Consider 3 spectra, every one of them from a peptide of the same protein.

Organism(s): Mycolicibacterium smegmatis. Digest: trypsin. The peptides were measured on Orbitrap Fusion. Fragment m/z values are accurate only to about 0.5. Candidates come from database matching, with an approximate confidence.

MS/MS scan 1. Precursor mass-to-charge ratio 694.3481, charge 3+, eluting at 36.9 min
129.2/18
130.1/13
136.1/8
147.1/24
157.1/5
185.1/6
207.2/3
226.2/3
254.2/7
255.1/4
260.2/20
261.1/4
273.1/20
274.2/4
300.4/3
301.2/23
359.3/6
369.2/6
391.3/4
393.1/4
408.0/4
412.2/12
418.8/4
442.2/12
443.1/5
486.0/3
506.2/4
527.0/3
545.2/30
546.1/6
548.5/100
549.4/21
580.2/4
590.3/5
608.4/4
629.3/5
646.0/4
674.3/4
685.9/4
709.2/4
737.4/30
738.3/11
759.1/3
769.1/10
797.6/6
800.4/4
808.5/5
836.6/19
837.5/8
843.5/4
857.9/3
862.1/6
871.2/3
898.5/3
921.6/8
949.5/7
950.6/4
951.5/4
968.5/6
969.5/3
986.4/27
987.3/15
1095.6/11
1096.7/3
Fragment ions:
m/z 548.5: y10^2+
m/z 545.2: b4
m/z 986.4: b9
m/z 147.1: y1
m/z 301.2: b2
m/z 260.2: y2
m/z 273.1: b4^2+ or a2
m/z 129.2: y1-H2O
m/z 987.3: b9 13C
m/z 412.2: b3-H2O
m/z 1095.6: y10
m/z 769.1: y15^2+
m/z 136.1: immonium Y
m/z 546.1: b4 13C
m/z 797.6: b15^2+
m/z 359.3: y3
m/z 862.1: b16^2+
m/z 800.4: b7
m/z 1096.7: y10 13C
Ranked matches:
1. HYEDPSAADPRPSAVEVIK (very high)

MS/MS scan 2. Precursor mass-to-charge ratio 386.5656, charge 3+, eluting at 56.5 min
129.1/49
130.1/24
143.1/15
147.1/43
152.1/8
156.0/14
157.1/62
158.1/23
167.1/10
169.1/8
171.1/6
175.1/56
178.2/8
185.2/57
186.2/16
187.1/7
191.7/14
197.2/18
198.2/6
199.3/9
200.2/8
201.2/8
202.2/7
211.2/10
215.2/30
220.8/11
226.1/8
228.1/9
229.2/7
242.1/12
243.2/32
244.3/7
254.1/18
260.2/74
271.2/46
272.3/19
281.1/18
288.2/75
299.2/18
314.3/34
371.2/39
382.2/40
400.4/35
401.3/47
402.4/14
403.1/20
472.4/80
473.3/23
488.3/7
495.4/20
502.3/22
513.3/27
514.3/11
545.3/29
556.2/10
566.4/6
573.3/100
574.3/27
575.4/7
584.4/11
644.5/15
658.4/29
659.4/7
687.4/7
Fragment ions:
m/z 573.3: b5
m/z 472.4: y4
m/z 288.2: y2 or b2
m/z 260.2: a2
m/z 157.1: y1-H2O
m/z 175.1: y1
m/z 401.3: y3
m/z 271.2: b2-NH3 or y2-NH3
m/z 574.3: b5 13C
m/z 473.3: y4 13C
m/z 403.1: b3
m/z 402.4: y3 13C
m/z 201.2: y3^2+
m/z 488.3: a4
Ranked matches:
1. MRDLGIAILR (very high)

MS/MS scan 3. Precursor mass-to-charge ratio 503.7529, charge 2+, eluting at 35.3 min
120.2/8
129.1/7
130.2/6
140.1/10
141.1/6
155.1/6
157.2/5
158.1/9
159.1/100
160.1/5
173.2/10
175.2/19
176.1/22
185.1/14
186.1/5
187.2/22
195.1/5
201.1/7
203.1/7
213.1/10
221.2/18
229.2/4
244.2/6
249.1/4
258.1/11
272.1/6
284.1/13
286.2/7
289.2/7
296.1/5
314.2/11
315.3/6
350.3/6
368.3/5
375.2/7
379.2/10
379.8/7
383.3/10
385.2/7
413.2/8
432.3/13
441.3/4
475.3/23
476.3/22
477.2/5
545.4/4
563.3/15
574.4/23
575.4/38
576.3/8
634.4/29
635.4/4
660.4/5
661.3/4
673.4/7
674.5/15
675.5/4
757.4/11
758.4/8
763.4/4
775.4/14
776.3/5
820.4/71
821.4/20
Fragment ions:
m/z 159.1: a2
m/z 820.4: y8
m/z 575.4: b6
m/z 634.4: y6
m/z 187.2: b2
m/z 821.4: y8 13C
m/z 175.2: y1
m/z 563.3: y5
m/z 775.4: b8
m/z 432.3: y4
m/z 757.4: b8-H2O
m/z 158.1: y1-NH3
m/z 576.3: b6 13C
m/z 244.2: b3
m/z 776.3: b8 13C
m/z 157.2: y1-H2O
m/z 635.4: y6 13C
m/z 763.4: y7
m/z 545.4: y5-H2O
Ranked matches:
1. SVGEAMSLGR (very high)

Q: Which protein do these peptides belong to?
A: Carbamoyl phosphate synthase large chain (carB, A0QWS5).

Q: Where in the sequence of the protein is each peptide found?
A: MRDLGIAILR (269-278), SVGEAMSLGR (384-393), HYEDPSAADPRPSAVEVIK (1023-1041).

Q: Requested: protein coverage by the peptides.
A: 3% (39 of 1115 residues).